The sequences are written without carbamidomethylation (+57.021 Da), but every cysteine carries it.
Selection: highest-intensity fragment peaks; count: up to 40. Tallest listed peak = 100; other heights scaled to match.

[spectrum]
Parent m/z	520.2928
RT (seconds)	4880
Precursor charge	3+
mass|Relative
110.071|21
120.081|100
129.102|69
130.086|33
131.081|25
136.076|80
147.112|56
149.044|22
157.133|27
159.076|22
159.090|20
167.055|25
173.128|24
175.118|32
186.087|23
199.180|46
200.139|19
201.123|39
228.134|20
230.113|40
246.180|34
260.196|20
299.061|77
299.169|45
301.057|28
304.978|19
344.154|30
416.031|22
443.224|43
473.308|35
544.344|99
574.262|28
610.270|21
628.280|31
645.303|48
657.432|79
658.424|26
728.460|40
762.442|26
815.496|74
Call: TQNVMAVSAIANIVK - confident
Theoretical neutral mass: 1557.8549 Da; Matched intensity: 57%; Backbone bonds with an ion: 12 of 14; Stretches of unproven order: T1-Q2, N12-I13
Annotation:
mz,ion
147.11,y1
246.18,y2
473.31,y4
544.34,y5
657.43,y6
728.46,y7
815.50,y8
230.11,b2
344.15,b3
443.22,b4
574.26,b5
645.30,b6
129.10,y1-H2O
130.09,y1-NH3
628.28,b6-NH3
131.08,SA-CO internal
159.08,SA internal
186.09,AN internal
200.14,NI-CO internal
228.13,NI internal
299.17,IAN internal

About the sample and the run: Proteins were digested with trypsin. Spectra were acquired by HCD fragmentation; the instrument was Q Exactive HF-X.